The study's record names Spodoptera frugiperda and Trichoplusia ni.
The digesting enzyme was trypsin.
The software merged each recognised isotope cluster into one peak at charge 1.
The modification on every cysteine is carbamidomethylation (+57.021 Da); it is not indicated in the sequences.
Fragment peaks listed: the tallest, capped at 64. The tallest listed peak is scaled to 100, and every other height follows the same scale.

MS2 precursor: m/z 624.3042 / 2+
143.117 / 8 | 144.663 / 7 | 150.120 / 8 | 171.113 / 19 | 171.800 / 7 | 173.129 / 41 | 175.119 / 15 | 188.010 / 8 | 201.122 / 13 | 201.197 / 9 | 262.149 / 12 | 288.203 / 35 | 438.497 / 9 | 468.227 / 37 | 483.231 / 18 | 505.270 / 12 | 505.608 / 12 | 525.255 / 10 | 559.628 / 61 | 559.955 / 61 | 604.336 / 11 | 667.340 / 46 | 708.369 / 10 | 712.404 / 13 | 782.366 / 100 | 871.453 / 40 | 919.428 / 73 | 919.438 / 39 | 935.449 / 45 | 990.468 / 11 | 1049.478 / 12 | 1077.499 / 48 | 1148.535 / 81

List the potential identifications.
VASAHDSYELR
Estimated confidence: very high
Other contenders: n/a

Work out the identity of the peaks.
175.119 -> y1, 288.203 -> y2, 667.340 -> y5, 782.366 -> y6, 919.428 -> y7, 990.468 -> y8, 1077.499 -> y9, 1148.535 -> y10, 171.113 -> b2, 143.117 -> a2

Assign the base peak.
The peak at m/z 782.366 is assigned to y6, which represents the last 6 residues (DSYELR), charge 1+.